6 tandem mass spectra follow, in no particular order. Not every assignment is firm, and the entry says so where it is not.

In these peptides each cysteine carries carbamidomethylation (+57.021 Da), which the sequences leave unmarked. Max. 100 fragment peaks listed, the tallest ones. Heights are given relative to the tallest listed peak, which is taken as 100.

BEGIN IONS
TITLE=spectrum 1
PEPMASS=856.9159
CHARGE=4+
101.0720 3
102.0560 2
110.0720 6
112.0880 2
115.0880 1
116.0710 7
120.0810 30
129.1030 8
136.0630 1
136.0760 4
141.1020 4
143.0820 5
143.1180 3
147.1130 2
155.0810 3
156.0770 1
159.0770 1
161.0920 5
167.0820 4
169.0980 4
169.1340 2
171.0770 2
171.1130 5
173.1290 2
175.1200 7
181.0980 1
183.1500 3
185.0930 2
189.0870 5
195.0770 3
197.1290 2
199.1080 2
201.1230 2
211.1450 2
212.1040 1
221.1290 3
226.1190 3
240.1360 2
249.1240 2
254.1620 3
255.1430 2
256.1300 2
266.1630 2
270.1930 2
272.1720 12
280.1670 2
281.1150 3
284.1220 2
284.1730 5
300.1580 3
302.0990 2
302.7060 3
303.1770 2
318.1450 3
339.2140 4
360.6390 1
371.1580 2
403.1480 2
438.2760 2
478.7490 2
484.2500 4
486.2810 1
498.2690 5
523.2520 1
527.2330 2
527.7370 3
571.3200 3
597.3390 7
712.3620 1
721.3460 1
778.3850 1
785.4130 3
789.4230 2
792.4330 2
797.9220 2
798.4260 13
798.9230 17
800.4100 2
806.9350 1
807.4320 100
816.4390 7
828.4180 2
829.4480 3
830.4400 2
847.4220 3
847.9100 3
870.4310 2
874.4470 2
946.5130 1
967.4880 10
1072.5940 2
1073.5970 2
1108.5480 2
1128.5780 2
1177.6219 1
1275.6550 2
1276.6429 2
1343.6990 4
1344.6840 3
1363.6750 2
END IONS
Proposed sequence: STFTDDAVVEALKS(+79.97)PTKIPS(+79.97)PLPASDVPEPR
Estimated probability: 0.45
Not ruled out: STFT(+79.97)DDAVVEALKSPTKIPS(+79.97)PLPASDVPEPR [0.15]; STFT(+79.97)DDAVVEALKS(+79.97)PTKIPSPLPASDVPEPR [0.10]; STFTDDAVVEALKSPT(+79.97)KIPS(+79.97)PLPASDVPEPR [0.05]
Matched peaks (best match): 102.0560 = immonium E | 112.0880 = immonium R-NH3 | 120.0810 = immonium F | 161.0920 = a2 | 171.0770 = b2-H2O | 175.1200 = y1 | 189.0870 = b2 | 254.1620 = y2-H2O | 255.1430 = y2-NH3 | 256.1300 = int. PAS | 272.1720 = y2 | 300.1580 = int. VEA | 302.0990 = int. DDA | 318.1450 = b3-H2O | 371.1580 = int. PASD | 403.1480 = int. TDDA | 484.2500 = y9++ | 498.2690 = y4 | 597.3390 = y5 | 712.3620 = y6 | 721.3460 = y13++ | 870.4310 = y8 | 967.4880 = y9 | 1177.6219 = y11 | 1343.6990 = y13-H3PO4

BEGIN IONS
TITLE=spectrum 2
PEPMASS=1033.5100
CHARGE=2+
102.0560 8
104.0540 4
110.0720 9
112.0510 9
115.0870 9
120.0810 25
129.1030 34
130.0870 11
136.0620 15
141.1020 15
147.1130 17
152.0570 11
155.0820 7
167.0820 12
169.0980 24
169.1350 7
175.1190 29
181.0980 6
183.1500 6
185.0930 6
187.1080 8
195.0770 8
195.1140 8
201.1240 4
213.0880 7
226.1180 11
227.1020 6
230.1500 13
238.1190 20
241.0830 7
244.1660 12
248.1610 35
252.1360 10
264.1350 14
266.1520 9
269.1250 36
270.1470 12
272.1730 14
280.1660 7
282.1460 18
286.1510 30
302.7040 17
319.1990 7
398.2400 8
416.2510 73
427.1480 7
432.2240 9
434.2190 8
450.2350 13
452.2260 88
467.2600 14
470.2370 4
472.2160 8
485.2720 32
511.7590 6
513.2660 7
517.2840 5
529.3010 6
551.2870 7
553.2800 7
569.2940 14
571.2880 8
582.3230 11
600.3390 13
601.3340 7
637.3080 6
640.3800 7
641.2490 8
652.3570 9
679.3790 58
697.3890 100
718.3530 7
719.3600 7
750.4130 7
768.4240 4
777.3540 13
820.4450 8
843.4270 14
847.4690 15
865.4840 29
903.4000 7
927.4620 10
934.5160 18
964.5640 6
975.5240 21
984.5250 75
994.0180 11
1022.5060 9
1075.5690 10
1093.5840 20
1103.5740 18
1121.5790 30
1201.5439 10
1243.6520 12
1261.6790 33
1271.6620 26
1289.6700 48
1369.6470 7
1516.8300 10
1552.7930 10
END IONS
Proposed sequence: ERPSPPAGMVVPAPPS(+79.97)PATK
Estimated probability: 0.95
Not ruled out: ERPS(+79.97)PPAGMVVPAPPSPATK [0.05]
Matched peaks (best match): 102.0560 = a1 | 104.0540 = immonium M | 129.1030 = y1-H2O | 130.0870 = y1-NH3 | 141.1020 = int. PA-CO | 147.1130 = y1 | 167.0820 = int. PS-H2O | 169.0980 = int. PA | 185.0930 = int. PS | 195.1140 = int. PP | 226.1180 = int. PAG | 230.1500 = y2-H2O | 248.1610 = y2 | 252.1360 = int. PAT-H2O | 264.1350 = int. PSP-H2O | 266.1520 = int. PPA | 269.1250 = b2-NH3 | 270.1470 = int. PAT | 282.1460 = int. PSP | 286.1510 = b2 | 319.1990 = y3 | 398.2400 = y4-H2O | 416.2510 = y4 | 450.2350 = int. PSPPA | 452.2260 = b4-H2O | 470.2370 = b4 | 485.2720 = y5-H3PO4 | 511.7590 = b10++ | 553.2800 = int. PPAGMV | 582.3230 = y6-H3PO4 | 679.3790 = y7-H3PO4 | 718.3530 = b7-NH3 | 750.4130 = y8-H3PO4 | 777.3540 = y7 | 847.4690 = y9-H3PO4 | 984.5250 = prec-H3PO4++ | 1022.5060 = b10 | 1093.5840 = a11 | 1103.5740 = b11-H2O | 1121.5790 = b11 | 1261.6790 = a13 | 1271.6620 = b13-H2O | 1289.6700 = b13 | 1552.7930 = b16-H3PO4

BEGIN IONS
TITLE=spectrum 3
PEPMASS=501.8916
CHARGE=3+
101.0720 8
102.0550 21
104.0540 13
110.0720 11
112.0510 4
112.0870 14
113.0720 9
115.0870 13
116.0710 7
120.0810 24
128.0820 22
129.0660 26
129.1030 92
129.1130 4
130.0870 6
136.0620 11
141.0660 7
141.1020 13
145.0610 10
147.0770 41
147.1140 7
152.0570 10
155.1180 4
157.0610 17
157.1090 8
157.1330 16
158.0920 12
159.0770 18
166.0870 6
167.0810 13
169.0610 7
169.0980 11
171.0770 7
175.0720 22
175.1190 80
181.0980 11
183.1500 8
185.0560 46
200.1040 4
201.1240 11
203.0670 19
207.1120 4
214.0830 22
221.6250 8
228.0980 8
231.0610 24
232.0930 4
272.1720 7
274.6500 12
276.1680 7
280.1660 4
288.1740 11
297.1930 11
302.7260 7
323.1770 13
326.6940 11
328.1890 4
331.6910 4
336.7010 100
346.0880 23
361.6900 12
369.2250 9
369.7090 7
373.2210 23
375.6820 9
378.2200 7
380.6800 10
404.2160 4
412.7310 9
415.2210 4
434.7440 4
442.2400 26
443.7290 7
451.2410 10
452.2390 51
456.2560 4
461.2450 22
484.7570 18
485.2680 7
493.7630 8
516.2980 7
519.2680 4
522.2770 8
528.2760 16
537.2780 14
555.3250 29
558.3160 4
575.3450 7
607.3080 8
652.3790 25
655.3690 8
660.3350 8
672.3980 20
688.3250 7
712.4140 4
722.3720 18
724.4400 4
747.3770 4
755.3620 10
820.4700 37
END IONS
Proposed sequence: SSGTSGSST(+79.97)PPFRR
Estimated probability: 0.75
Not ruled out: SSGTSGS(+79.97)STPPFRR [0.10]; SSGTSGSS(+79.97)TPPFRR [0.10]
Matched peaks (best match): 112.0870 = immonium R-NH3 | 120.0810 = immonium F | 129.1130 = immonium R | 147.0770 = a2 | 157.0610 = b2-H2O | 157.1090 = y1-H2O | 158.0920 = y1-NH3 | 175.0720 = b2 | 175.1190 = y1 | 214.0830 = b3-H2O | 232.0930 = b3 | 288.1740 = y4++ | 328.1890 = y5-NH3++ | 336.7010 = y5++ | 378.2200 = y6-H3PO4++ | 493.7630 = y9-H3PO4++ | 537.2780 = y10-H3PO4++ | 558.3160 = y4-NH3 | 575.3450 = y4 | 655.3690 = y5-NH3 | 672.3980 = y5

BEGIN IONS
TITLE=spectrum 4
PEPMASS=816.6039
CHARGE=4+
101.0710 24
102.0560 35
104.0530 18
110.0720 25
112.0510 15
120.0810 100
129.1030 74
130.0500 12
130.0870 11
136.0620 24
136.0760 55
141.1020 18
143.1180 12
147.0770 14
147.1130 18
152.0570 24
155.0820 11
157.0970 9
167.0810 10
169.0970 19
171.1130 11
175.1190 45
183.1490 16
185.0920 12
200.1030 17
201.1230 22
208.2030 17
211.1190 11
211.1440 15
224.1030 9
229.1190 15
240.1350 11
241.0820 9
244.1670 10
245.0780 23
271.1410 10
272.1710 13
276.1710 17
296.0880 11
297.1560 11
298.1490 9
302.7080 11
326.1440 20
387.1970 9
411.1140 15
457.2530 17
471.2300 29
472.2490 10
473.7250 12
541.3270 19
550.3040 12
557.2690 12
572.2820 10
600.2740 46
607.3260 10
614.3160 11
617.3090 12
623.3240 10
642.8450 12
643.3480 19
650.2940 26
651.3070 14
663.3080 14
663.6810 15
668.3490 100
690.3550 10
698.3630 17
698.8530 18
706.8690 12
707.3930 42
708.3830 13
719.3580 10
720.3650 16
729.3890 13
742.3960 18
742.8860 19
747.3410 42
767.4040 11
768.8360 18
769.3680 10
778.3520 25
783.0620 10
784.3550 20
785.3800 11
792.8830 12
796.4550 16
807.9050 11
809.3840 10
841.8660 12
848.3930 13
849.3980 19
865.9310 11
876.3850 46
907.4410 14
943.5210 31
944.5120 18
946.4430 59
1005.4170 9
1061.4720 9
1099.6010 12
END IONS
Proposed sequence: RIRDPS(+79.97)PPNPDANGDLDEYDPAQSMQER
Estimated probability: 0.90
Not ruled out: nothing close
Matched peaks: 101.0710 = immonium Q | 102.0560 = immonium E | 104.0530 = immonium M | 136.0760 = immonium Y | 175.1190 = y1 | 297.1560 = int. PAQ | 473.7250 = y8++ | 541.3270 = b4 | 557.2690 = b9++ | 614.3160 = b11-H3PO4++ | 650.2940 = y5 | 663.3080 = b11++ | 707.3930 = b6-H3PO4 | 747.3410 = b13-NH3++ | 778.3520 = y6 | 784.3550 = b14++ | 792.8830 = b15-H3PO4++ | 841.8660 = b15++ | 849.3980 = y7 | 946.4430 = y8 | 1061.4720 = y9

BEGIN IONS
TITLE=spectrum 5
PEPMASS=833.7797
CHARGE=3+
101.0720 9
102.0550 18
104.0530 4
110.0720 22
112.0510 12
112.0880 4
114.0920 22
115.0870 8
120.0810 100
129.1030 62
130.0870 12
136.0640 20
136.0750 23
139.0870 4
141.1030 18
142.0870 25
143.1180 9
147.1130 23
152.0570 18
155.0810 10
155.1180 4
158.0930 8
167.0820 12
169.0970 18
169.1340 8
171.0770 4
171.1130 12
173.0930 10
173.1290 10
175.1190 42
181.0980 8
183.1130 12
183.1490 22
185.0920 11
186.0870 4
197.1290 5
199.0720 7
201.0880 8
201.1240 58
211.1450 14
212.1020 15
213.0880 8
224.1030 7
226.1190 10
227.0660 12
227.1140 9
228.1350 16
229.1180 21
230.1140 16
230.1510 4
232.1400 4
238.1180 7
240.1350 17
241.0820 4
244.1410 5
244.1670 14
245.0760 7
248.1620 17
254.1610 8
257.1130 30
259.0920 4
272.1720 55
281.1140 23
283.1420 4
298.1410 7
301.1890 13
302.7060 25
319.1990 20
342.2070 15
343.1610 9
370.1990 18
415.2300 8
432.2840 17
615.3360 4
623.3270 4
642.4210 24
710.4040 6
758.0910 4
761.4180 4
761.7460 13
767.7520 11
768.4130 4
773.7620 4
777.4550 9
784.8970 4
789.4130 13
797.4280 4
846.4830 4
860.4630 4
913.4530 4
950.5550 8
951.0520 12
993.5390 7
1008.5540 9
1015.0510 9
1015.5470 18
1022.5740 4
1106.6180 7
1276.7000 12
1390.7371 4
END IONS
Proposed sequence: (+42.01)-VDINPAALSRPSVNIST(+79.97)PILATK
Estimated probability: 0.60
Not ruled out: (+42.01)-VDINPAALSRPSVNIS(+79.97)TPILATK [0.25]
Matched peaks (best match): 112.0880 = immonium R-NH3 | 114.0920 = a1 | 129.1030 = y1-H2O | 130.0870 = y1-NH3 | 142.0870 = b1 | 147.1130 = y1 | 229.1180 = a2 | 230.1510 = y2-H2O | 240.1350 = int. PAA | 248.1620 = y2 | 257.1130 = b2 | 283.1420 = int. NPA | 301.1890 = y3-H2O | 319.1990 = y3 | 342.2070 = a3 | 343.1610 = int. DIN | 370.1990 = b3 | 432.2840 = y4 | 642.4210 = y6 | 1008.5540 = y19++

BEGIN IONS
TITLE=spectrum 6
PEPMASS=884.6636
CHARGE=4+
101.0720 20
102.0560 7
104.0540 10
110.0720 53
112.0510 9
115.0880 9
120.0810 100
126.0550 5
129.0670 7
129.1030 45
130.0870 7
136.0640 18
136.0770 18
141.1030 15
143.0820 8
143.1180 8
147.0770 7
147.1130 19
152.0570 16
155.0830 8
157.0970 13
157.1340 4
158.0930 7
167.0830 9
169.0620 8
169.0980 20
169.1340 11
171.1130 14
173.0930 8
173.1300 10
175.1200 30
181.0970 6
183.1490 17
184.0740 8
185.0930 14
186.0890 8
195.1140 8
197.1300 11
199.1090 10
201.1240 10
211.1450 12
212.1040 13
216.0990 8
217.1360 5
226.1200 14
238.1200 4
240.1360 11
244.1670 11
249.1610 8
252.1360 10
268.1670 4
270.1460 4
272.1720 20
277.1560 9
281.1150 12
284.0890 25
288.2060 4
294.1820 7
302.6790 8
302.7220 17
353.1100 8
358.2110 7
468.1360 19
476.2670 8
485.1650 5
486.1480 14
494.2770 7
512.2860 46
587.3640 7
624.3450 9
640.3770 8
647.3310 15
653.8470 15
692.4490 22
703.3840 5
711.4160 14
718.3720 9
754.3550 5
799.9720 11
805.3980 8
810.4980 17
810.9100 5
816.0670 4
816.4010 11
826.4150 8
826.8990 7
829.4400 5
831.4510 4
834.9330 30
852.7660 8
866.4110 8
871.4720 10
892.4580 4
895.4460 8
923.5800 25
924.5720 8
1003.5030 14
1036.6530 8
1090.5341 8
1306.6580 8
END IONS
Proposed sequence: QGDSDFDTS(+79.97)PNASRPTT(+79.97)PAVASHLLVAKPGPGGK
Estimated probability: 0.30
Not ruled out: QGDSDFDTS(+79.97)PNAS(+79.97)RPTTPAVASHLLVAKPGPGGK [0.15]; QGDSDFDT(+79.97)S(+79.97)PNASRPTTPAVASHLLVAKPGPGGK [0.10]; QGDSDFDTS(+79.97)PNASRPT(+79.97)TPAVASHLLVAKPGPGGK [0.10]
Matched peaks (best match): 101.0720 = a1 | 110.0720 = immonium H | 120.0810 = immonium F | 129.1030 = y1-H2O | 130.0870 = y1-NH3 | 147.1130 = y1 | 158.0930 = a2 | 169.0620 = b2-NH3 | 186.0890 = b2 | 212.1040 = int. GPG | 252.1360 = int. PGP | 268.1670 = int. PAV | 284.0890 = b3-NH3 | 358.2110 = y4 | 485.1650 = b5-H2O | 486.1480 = b5-NH3 | 512.2860 = y6 | 587.3640 = y12++ | 640.3770 = y7 | 711.4160 = y8 | 799.9720 = y17++ | 810.4980 = y9 | 923.5800 = y10 | 1036.6530 = y11

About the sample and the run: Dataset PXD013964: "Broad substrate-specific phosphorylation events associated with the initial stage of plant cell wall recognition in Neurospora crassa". Species: Neurospora crassa. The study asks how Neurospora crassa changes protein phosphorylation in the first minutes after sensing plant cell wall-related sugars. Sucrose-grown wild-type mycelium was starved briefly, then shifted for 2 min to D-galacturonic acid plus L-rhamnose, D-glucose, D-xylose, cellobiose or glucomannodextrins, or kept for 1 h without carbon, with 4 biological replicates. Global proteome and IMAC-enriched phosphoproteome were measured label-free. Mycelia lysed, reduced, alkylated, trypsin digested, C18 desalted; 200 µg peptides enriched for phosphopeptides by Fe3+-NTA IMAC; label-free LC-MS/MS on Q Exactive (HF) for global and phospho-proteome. The digesting enzyme was trypsin.